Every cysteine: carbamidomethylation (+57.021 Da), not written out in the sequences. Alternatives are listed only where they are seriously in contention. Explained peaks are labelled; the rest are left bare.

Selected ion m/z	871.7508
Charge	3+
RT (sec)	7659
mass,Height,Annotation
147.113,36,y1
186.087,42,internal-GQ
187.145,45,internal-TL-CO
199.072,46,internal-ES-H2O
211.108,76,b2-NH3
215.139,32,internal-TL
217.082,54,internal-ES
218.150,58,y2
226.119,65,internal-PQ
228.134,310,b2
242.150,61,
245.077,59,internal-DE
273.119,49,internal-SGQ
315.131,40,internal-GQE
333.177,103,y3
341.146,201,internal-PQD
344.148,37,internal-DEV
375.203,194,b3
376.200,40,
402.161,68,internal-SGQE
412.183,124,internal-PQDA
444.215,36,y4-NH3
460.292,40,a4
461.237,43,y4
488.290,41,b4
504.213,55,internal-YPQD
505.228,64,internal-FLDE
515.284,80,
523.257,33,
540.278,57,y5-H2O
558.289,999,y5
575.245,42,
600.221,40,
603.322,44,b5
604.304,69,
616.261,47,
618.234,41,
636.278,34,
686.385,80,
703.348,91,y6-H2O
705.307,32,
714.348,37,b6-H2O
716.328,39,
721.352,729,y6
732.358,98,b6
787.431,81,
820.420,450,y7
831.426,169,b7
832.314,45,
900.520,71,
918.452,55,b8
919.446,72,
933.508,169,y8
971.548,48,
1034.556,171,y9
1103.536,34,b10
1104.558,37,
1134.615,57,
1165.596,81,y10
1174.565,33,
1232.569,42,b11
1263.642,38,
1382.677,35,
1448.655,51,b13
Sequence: VQFLDEVSGQESEMTLVYPQDAK
Match confidence: 99%
Competing matches: nothing close
Chemical formula: C114H177N27O41S
Precursor mass error: -0.4 ppm
Bond coverage: 19 of 22
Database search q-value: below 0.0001
Protein match: Regulator of nucleoside diphosphate kinase (rnk, Q6MQZ8)
Position in protein: 62-84
Measured neutral mass: 2612.231 Da

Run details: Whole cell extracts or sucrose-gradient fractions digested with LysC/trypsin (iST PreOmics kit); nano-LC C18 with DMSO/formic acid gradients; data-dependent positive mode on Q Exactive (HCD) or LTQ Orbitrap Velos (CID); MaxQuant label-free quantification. Experimental condition: organism: Bdellovibrio bacteriovorus; material: cells; extract: whole cell extract; method: Q Exactive, HCD, 120 min gradient. Peptides were generated by digestion with trypsin. Fragmentation used: HCD.